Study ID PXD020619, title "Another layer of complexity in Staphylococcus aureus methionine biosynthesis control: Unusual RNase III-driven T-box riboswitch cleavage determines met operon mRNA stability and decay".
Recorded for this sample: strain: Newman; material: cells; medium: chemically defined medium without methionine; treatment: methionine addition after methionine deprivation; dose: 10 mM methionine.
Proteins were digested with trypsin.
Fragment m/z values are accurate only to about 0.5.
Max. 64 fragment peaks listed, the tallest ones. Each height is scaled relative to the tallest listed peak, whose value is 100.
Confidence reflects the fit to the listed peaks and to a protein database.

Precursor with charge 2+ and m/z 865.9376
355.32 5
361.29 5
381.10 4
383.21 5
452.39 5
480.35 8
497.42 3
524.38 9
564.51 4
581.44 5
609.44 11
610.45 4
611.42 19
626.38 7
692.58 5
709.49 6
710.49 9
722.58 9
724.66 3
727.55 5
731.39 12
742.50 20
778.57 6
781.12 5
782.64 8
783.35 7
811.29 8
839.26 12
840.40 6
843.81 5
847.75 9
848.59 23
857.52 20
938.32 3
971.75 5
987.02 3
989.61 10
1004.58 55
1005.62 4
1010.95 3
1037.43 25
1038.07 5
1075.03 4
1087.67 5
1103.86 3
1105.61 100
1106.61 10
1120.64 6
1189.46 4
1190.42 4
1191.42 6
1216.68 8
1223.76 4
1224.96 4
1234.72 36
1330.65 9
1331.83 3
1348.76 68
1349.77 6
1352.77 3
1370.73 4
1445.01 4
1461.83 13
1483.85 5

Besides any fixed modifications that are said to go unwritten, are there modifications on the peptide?
Modifications to report: none.

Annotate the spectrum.
y3 +LTK = 361.29, y4 +Y = 524.38, y5 +S = 611.42, y6 +M = 742.50, y8 +FD = 1004.58, y9 +T = 1105.61, y10 +E = 1234.72, y11 +N = 1348.76, y12 +L = 1461.83, y12^2 = 731.39, y13^2 +V = 781.12, b5 = 497.42, b6 +E = 626.38, b7 +T = 727.55, b9 +FD = 989.61, b10 +M = 1120.64, b12 +SY = 1370.73, b13 +L = 1483.85, y9-H2O = 1087.67, y10-H2O = 1216.68, y11-H2O = 1330.65, y12-H2O^2 = 722.58, b5-NH3 = 480.35, b6-NH3 = 609.44, b7-H2O = 709.49, b7-NH3 = 710.49, b12-H2O = 1352.77, a4 = 355.32, b6-NH3 13C = 610.45, y8 13C = 1005.62, y9 13C = 1106.61, y11-H2O 13C = 1331.83, y11 13C = 1349.77

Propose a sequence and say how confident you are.
  LGVLNETFDMSYLTK - 0.99

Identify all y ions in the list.
y3, y4, y5, y6, y8, y9, y10, y11, y12 and y13.

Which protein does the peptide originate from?
DUF4393 domain-containing protein (NWMN_0274, A0A0H3KFS4), residues 184 to 198.

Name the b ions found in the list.
b5, b6, b7, b9, b10, b12 and b13.

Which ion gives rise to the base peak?
Peak at m/z 1105.61, assigned y9: the last 9 residues (TFDMSYLTK), charge 1+.